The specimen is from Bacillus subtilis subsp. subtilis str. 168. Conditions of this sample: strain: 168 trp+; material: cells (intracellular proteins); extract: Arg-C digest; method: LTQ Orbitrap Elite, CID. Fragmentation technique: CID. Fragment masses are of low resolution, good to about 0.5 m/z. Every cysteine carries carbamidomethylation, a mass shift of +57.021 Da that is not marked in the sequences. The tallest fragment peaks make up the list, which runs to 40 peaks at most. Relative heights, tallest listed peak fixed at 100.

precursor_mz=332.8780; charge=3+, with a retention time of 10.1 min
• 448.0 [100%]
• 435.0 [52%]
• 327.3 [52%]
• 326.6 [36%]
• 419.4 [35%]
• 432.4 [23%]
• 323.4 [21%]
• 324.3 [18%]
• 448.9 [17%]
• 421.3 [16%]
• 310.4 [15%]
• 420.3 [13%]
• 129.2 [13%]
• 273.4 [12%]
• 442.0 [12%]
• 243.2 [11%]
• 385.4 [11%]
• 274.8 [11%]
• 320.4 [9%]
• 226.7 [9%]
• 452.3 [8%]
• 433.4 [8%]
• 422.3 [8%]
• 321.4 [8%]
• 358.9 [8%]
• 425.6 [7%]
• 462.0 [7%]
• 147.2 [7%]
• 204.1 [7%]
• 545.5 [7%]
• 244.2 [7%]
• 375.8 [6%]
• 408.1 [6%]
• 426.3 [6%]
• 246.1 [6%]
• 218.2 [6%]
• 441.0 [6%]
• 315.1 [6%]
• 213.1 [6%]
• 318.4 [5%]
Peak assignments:
m/z 435.0: y8++
m/z 327.3: precursor-H2O+++
m/z 432.4: y4
m/z 129.2: y1-H2O
m/z 273.4: y5++
m/z 385.4: y7++
m/z 226.7: b4++
m/z 452.3: b4
m/z 433.4: y4 M+1
m/z 147.2: y1
m/z 545.5: y5
m/z 246.1: y2
ID: KVSHLVSVK
ID confidence: very high, 99%
Competing matches: none close
Error: -0.6 ppm; Explained intensity: 34%; Organism: Bacillus subtilis